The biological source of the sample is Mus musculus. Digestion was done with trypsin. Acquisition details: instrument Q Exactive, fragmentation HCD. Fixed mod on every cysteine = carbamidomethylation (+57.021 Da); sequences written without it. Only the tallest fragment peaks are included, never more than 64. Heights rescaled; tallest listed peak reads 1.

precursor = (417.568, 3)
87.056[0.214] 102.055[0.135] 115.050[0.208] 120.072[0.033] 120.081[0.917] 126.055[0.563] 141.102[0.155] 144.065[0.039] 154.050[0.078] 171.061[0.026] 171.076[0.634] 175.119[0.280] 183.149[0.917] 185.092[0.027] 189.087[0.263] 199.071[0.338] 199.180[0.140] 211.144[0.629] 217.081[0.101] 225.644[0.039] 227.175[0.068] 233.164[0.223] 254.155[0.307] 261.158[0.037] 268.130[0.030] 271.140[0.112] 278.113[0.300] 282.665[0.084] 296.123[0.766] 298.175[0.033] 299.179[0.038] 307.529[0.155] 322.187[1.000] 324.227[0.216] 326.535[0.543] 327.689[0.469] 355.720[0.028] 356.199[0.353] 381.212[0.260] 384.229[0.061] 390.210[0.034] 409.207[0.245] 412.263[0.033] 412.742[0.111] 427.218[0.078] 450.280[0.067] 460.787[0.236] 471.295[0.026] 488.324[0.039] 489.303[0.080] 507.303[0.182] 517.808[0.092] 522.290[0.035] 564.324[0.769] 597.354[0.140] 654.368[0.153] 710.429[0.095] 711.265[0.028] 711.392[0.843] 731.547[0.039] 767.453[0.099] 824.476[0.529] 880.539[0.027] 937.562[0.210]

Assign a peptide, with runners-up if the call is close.
ESPLLFK[GG]FR (confidence 99%)

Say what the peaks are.
| m/z | ion |
|---|---|
| 102.055 | a1 |
| 120.081 | Imm-F |
| 175.119 | y1 |
| 183.149 | PL-CO internal |
| 185.092 | SP internal |
| 189.087 | a2 |
| 199.071 | b2-H2O |
| 199.180 | LL-CO internal |
| 211.144 | PL internal |
| 217.081 | b2 |
| 227.175 | LL internal |
| 233.164 | LF-CO internal |
| 261.158 | LF internal |
| 282.665 | y3++ |
| 296.123 | b3-H2O |
| 298.175 | SPL internal |
| 322.187 | y2 |
| 324.227 | PLL internal |
| 356.199 | y4++ |
| 390.210 | FK[GG] internal |
| 409.207 | b4-H2O |
| 412.742 | y5++ |
| 427.218 | b4 |
| 471.295 | PLLF internal |
| 517.808 | y7++ |
| 522.290 | b5-H2O |
| 564.324 | y3 |
| 711.392 | y4 |
| 824.476 | y5 |
| 937.562 | y6 |

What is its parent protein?
Moesin (Msn, P26041), residues 73 to 81.

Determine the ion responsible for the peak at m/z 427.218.
m/z 427.218, ion b4, the first 4 residues (ESPL), charge 1+.